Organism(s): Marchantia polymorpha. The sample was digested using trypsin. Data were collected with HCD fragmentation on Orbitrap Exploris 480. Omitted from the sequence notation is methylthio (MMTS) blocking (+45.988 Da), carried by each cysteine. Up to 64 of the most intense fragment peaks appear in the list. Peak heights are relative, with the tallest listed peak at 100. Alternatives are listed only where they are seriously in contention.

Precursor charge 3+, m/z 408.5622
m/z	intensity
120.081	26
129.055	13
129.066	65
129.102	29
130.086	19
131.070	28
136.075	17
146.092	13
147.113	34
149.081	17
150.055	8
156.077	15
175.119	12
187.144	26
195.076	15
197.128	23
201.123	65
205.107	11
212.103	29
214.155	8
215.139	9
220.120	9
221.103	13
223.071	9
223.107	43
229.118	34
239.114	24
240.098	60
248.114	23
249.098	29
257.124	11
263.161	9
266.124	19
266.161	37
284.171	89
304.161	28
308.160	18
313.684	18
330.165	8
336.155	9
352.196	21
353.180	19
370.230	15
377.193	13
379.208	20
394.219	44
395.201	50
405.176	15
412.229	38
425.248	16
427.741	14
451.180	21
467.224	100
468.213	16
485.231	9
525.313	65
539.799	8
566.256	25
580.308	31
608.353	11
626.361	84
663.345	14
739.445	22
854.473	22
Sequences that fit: {"QQLDLTIQHK": 0.99}
Molecular formula: C53H90N16O17
Precursor mass error: -1.8 ppm
Explained intensity: 66%
Bond coverage: 8 of 9
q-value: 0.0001
Marked peaks: 147.113: y(1) | 284.171: y(2) | 412.229: y(3) | 525.313: y(4) | 263.161: y(4)^2+ | 626.361: y(5) | 313.684: y(5)^2+ | 739.445: y(6) | 370.230: y(6)^2+ | 854.473: y(7) | 427.741: y(7)^2+ | 257.124: b(2) | 485.231: b(4) | 129.102: y(1)-H2O | 130.086: y(1)-NH3 | 266.161: y(2)-H2O | 394.219: y(3)-H2O | 395.201: y(3)-NH3 | 608.353: y(5)-H2O | 539.799: y(9)-NH3^2+ | 239.114: b(2)-H2O | 240.098: b(2)-NH3 | 352.196: b(3)-H2O | 353.180: b(3)-NH3 | 467.224: b(4)-H2O | 468.213: b(4)-NH3 | 580.308: b(5)-H2O | 187.144: internal-LT-CO | 197.128: internal-LT-H2O | 201.123: internal-LD-CO | 215.139: internal-LT | 229.118: internal-LD | 266.124: internal-QH | 330.165: internal-DLT | 379.208: internal-IQH